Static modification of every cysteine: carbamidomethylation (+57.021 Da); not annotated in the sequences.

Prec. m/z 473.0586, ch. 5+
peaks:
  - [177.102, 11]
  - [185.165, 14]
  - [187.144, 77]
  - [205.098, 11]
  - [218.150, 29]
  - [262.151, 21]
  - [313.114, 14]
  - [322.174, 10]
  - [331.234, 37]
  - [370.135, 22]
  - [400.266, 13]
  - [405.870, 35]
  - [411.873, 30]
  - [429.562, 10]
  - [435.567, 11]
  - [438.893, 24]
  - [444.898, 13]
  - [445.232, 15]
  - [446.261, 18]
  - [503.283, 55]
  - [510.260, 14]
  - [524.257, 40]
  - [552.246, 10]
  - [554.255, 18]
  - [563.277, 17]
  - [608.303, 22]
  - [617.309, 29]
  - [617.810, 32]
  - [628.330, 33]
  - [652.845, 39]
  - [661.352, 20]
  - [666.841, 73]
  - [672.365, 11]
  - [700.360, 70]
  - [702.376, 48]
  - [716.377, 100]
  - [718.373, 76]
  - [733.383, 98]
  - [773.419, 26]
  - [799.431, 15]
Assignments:
m/z 716.377: b(13)(2+)
m/z 718.373: y(8)
m/z 666.841: b(12)(2+)
m/z 700.360: y(8)-H2O
m/z 503.283: y(5)
m/z 524.257: b(9)(2+)
m/z 331.234: y(3)
m/z 617.810: b(11)(2+) iso1
m/z 411.873: b(11)(3+)
m/z 218.150: y(2)
m/z 617.309: b(11)(2+)
m/z 608.303: b(11)-H2O(2+)
m/z 661.352: y(7)
m/z 446.261: y(4)
m/z 799.431: y(9)-H2O
m/z 445.232: b(12)(3+) iso1
m/z 444.898: b(12)(3+)
m/z 322.174: y(7)-H2O(2+)
What it could be: {"RDEAQRPGHVSVVIVGGTGDLAK": "90%"}
Molecular formula: C100H169N33O33
Calculated mass: 2360.2561 Da
Precursor error: +0.2 ppm
Share of listed intensity explained: 54%
Cleavages seen: 10 of 22
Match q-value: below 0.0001
Source protein: GDH/6PGL endoplasmic bifunctional protein (h6pd, A0A8P4G5N0)
Residues: 22-44
Neutral mass: 2360.257 Da
Residues whose order the peaks leave open: R1-H9, V10-S11, I14-V15, G17-T18, A22-K23

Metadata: Sample organism: Dicentrarchus labrax. The sample: material: liver; time: 85 days of feeding. Proteolytic enzyme: trypsin. The peptides were measured on Q Exactive.